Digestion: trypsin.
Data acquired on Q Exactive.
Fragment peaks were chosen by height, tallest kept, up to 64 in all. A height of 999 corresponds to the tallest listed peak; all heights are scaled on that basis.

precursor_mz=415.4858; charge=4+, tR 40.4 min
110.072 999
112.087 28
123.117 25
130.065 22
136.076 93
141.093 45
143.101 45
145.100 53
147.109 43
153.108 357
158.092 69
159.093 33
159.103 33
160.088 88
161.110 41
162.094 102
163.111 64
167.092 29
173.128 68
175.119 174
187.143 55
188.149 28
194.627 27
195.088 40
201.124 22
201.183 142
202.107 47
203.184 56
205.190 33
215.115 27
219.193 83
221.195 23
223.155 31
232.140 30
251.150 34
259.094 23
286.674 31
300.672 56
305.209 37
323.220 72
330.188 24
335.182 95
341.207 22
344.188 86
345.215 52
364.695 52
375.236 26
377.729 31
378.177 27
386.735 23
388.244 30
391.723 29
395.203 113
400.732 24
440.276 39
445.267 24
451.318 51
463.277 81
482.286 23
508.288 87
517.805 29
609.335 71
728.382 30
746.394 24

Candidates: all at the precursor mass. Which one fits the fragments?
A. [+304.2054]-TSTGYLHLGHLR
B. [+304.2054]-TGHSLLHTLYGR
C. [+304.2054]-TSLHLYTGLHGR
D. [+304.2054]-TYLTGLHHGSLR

It is B, [+304.2054]-TGHSLLHTLYGR. Number of matched b and y ions: 2 for A, 10 for B, 3 for C and 2 for D.

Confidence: 0.99
Marked peaks: 110.07 H immonium, 175.12 y1, 395.20 y3, 335.18 b4-18^2, 136.08 Y immonium, 508.29 y4, 344.19 b4^2, 463.28 b2, 609.34 y5, 158.09 y1-17, 173.13 SL-28 internal, 300.67 b3^2, 364.70 y6-18^2, 195.09 GH internal, 251.15 LH internal, 223.16 LH-28 internal, 728.38 y6-18, 232.14 y2, 167.09 GH-28 internal, 391.72 b5-18^2, 112.09 R-17 immonium, 378.18 y3-17, 215.12 y2-17, 746.39 y6, 400.73 b5^2, 445.27 b2-18, 201.12 SL internal